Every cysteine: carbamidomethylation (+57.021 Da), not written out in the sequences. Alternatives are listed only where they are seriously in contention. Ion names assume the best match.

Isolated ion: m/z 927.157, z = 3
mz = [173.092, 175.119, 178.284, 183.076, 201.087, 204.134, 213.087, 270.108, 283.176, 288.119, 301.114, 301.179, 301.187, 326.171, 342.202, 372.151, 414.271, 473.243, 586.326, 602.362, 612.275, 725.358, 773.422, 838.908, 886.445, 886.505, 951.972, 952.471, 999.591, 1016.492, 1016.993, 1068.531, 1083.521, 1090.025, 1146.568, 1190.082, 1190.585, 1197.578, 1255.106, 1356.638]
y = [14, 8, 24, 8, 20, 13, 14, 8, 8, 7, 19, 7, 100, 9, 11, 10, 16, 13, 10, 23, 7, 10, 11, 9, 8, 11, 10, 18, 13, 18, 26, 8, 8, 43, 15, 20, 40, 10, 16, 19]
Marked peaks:
301.187,y3
1356.638,b12
301.114,b3
414.271,y4
204.134,y2
473.243,internal-LDIM
999.591,y9
342.202,internal-LLD
886.505,y8
773.422,y7
372.151,b4
326.171,internal-PDL
283.176,y3-H2O
Top candidate: GDQAEETILRENPDLVLLDIMLPGK (confidence 0.90)
Modified residues: none
Elemental formula: C121H203N31O41S
Calculated mass: 2778.4473 Da
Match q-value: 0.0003
Protein: Transcriptional regulatory protein RstA (rstA, P52108)
Location: 34-58
Neutral mass: 2778.449 Da

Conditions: The sample comes from Escherichia coli. Experimental condition: run type: fraction series; strain: K12; material: affinity pull-down eluate from cell lysate; genotype: SPA-tagged nusG; treatment: anti-FLAG pull-down, bait NusG; extract: sulfo-SDA crosslinked tryptic peptides, peptide size exclusion fraction; fraction: SEC fraction 07. Digested with trypsin. Measurements were performed with Orbitrap Fusion Lumos as the instrument.